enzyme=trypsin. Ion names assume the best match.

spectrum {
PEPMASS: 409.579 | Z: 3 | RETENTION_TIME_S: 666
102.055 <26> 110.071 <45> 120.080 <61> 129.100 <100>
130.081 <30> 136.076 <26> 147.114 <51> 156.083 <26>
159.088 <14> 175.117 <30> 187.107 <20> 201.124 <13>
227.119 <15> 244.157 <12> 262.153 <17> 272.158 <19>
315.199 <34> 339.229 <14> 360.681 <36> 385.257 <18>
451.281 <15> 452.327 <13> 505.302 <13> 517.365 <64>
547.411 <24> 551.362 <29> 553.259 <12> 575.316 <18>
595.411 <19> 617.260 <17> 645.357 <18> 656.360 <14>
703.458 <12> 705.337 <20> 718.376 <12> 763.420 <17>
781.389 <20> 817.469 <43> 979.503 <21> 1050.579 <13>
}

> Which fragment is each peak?
* 129.10 = y1-H2O
* 136.08 = immonium Y
* 147.11 = y1
* 201.12 = y2-NH3
* 315.20 = y3
* 505.30 = b9²⁺
* 551.36 = b5
* 575.32 = y5

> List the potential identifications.
LRPIATPYPAK, firm

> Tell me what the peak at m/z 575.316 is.
You are looking at y5 at m/z 575.316, which corresponds to the last 5 residues (PYPAK), charge 1+.

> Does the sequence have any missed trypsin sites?
It has none.

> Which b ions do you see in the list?
b5 and b9.

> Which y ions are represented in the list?
y1, y3 and y5.